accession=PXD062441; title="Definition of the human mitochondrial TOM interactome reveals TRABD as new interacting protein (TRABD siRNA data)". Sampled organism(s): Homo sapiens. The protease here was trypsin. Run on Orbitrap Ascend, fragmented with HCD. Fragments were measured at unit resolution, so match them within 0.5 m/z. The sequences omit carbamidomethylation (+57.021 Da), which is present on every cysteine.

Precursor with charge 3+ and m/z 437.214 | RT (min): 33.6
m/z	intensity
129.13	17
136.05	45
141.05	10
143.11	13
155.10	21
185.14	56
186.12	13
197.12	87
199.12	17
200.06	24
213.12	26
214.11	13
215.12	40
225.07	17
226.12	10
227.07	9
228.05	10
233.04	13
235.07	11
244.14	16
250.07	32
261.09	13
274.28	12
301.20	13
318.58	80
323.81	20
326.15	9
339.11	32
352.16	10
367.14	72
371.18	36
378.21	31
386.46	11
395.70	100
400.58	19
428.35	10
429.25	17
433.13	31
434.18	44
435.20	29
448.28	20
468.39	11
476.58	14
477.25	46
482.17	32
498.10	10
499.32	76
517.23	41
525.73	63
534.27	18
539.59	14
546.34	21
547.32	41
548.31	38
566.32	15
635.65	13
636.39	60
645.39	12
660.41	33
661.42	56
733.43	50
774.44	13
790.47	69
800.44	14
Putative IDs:
- ELNYGPHQWR(+10.01) 0.99
Modifications: a heavy SILAC label on R10; Molecular formula: C53[13C]6H82N14[15N]4O16; Theoretical neutral mass: 1308.6239 Da; Backbone bonds with an ion: 8 of 9; Taxon: Escherichia coli; Measured neutral mass: 1308.620 Da; Stretches of unproven order: E1-L2
Annotated peaks:
| m/z | ion |
|---|---|
| 136.05 | immonium Y |
| 185.14 | y1 |
| 215.12 | a2 |
| 318.58 | y7(3+) or y4(2+) |
| 367.14 | y5(2+) |
| 371.18 | y2 |
| 395.70 | y6(2+) |
| 477.25 | y7(2+) |
| 499.32 | y3 |
| 534.27 | y8(2+) |
| 636.39 | y4 |
| 733.43 | y5 |
| 790.47 | y6 |